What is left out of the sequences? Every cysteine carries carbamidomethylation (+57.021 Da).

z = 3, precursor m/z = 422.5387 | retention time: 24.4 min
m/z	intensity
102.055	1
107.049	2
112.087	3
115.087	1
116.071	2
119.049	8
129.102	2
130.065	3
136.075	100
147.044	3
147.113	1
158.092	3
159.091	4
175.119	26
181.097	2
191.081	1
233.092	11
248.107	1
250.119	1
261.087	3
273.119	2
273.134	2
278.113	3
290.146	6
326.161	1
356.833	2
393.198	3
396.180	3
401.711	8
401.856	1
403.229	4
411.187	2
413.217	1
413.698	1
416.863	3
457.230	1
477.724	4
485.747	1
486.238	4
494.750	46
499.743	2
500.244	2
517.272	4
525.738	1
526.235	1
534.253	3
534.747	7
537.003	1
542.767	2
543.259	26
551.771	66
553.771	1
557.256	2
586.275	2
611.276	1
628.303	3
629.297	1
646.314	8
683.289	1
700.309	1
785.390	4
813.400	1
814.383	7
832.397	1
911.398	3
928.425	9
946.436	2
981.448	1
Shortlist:
#1 YNWRENLDR | 99%
Modified residues: none; Molecular formula: C55H80N18O17; Precursor error: -0.5 ppm; Intensity explained: 77%; Cleavages seen: 8 of 8; From protein: Prothrombin (F2, P00734); Position in protein: 453-461; Observed mass: 1264.594 Da; Order not shown by the fragments: none
Peak identities: 102.06 (imm E); 112.09 (imm R-NH3); 136.08 (imm Y); 158.09 (y(1)-NH3); 159.09 (imm W); 175.12 (y(1)); 250.12 (a(2)); 261.09 (b(2)-NH3); 273.12 (y(2)-NH3); 278.11 (b(2)); 290.15 (y(2)); 393.20 (y(6)-NH3(2+)); 401.71 (y(6)(2+)); 403.23 (y(3)); 416.86 (precursor-NH3(3+)); 457.23 (internal NWR); 485.75 (y(7)-H2O(2+)); 486.24 (y(7)-NH3(2+)); 494.75 (y(7)(2+)); 500.24 (y(4)-NH3); 517.27 (y(4)); 542.77 (y(8)-H2O(2+)); 543.26 (y(8)-NH3(2+)); 551.77 (y(8)(2+)); 586.28 (internal NWRE); 628.30 (y(5)-H2O); 646.31 (y(5)); 785.39 (y(6)-NH3)

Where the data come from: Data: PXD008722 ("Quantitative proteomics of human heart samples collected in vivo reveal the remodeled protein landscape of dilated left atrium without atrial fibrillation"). The biological source of the sample is Homo sapiens. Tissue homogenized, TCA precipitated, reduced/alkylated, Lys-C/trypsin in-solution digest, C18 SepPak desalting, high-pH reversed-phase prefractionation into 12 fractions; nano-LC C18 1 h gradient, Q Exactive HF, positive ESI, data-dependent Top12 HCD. Experimental condition: material: right atrium biopsy; clinical group: mitral valve regurgitation; fraction: 8. enzyme=trypsin. Tandem mass spectra were obtained by HCD.